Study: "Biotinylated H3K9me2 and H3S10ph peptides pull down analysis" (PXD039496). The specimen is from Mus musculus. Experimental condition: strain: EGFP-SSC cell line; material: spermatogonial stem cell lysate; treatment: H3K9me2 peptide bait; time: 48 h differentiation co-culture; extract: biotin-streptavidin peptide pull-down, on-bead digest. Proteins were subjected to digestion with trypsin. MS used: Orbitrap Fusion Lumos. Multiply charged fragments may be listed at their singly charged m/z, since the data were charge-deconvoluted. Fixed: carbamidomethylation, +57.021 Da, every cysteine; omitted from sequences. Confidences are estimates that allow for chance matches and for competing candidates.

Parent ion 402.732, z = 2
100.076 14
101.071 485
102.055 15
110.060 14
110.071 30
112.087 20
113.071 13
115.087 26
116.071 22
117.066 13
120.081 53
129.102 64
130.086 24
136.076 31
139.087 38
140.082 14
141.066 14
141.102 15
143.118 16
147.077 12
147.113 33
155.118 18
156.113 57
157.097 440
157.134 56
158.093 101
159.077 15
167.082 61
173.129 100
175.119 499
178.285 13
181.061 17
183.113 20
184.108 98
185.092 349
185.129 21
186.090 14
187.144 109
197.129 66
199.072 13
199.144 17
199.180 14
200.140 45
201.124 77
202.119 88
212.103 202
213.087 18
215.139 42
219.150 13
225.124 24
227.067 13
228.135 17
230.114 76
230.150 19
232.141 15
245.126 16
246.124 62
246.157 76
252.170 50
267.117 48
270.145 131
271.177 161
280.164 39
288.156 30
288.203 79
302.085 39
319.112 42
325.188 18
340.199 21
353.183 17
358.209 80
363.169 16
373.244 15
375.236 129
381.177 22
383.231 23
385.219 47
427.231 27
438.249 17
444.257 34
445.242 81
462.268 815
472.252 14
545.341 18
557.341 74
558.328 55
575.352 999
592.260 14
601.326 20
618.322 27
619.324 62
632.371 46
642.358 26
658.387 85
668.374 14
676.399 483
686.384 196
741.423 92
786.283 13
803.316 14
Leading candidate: QTKTAAGK (moderate); else TQISLSR (very low)
The evidence is split between these peptides.
Annotation for the first candidate: [(101.071, "a1+"), (129.102, "y1-H2O+"), (130.086, "y1-NH3+"), (147.113, "y1+"), (202.119, "a2+"), (212.103, "b2-H2O+"), (213.087, "b2-NH3+"), (230.114, "b2+"), (340.199, "b3-H2O+"), (358.209, "b3+"), (557.341, "y6-H2O+"), (558.328, "y6-NH3+"), (575.352, "y6+"), (601.326, "b6+"), (658.387, "y7-H2O+"), (676.399, "y7+")]